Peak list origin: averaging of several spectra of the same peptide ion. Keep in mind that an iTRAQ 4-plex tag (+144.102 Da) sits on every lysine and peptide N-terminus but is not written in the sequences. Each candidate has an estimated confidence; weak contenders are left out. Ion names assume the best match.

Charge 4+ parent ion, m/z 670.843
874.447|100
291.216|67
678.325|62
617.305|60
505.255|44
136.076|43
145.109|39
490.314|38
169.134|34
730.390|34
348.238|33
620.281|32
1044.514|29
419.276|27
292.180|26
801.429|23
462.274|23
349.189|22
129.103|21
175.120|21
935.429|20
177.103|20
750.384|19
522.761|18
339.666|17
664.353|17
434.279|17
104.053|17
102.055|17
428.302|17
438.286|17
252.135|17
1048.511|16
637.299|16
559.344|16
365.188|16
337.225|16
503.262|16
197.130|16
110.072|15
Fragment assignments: 175.120 (y1); 678.325 (y5); 339.666 (y5++); 874.447 (y7); 503.262 (b3); 617.305 (b4); 730.390 (b5); 801.429 (b6); 1044.514 (b8); 664.353 (y12-H2O++); 169.134 (int(VP-CO)); 197.130 (int(VP)); 252.135 (int(PPG)); 349.189 (int(PPPG)); 462.274 (int(PPPGI)); 102.055 (imm. E); 104.053 (imm. M); 136.076 (imm. Y); 145.109 (intact tag)
Peptide: ETQNLANEPPPGIMAVPVPENYR
How sure: 90%
Modified residues: only the fixed ones | Calculated monoisotopic mass: 2679.3448 Da | Bonds covered: 8 of 22

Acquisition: Taxonomy: Plasmodium falciparum. Fragmentation | HCD.